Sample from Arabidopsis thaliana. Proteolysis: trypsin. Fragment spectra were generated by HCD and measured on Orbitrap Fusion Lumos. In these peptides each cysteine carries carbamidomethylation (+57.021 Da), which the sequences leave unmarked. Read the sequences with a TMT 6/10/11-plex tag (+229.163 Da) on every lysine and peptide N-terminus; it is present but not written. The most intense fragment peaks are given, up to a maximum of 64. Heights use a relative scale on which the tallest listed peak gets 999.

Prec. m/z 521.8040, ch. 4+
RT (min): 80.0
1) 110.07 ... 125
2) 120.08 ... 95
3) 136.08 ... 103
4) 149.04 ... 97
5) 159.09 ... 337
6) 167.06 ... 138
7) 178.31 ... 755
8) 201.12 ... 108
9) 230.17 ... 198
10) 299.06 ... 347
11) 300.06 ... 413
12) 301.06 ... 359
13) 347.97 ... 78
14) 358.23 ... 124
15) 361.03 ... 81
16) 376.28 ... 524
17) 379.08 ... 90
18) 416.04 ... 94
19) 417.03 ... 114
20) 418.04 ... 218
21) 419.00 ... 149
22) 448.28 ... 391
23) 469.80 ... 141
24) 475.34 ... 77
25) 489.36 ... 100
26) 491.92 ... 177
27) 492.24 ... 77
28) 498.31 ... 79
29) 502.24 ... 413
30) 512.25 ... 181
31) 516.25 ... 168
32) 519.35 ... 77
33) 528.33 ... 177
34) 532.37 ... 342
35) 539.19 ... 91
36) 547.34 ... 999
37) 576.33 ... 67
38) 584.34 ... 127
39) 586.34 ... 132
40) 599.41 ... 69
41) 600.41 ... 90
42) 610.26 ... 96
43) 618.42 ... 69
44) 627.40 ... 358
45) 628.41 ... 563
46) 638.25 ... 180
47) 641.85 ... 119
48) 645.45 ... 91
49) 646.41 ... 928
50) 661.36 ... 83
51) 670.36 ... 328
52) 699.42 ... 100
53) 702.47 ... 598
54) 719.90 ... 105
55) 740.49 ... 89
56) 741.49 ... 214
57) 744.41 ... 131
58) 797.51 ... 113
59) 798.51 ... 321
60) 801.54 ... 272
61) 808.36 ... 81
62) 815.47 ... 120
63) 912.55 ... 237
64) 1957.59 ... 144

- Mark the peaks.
  376.28 y1 | 475.34 y2 | 532.37 y3 | 645.45 y4 | 702.47 y5 | 801.54 y6 | 469.80 y7++ | 498.31 y8++ | 584.34 y10++ | 641.85 y11++ | 670.36 y12++ | 719.90 y13++ | 448.28 b2 | 547.34 b3 | 646.41 b4 | 661.36 y12-H2O++ | 628.41 b4-H2O | 519.35 a3 | 618.42 a4 | 110.07 imm H | 120.08 imm F | 230.17 tag ion

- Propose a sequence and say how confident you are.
  1. AFVVVGDGN[+0.9840]GHVGLGVK [95%]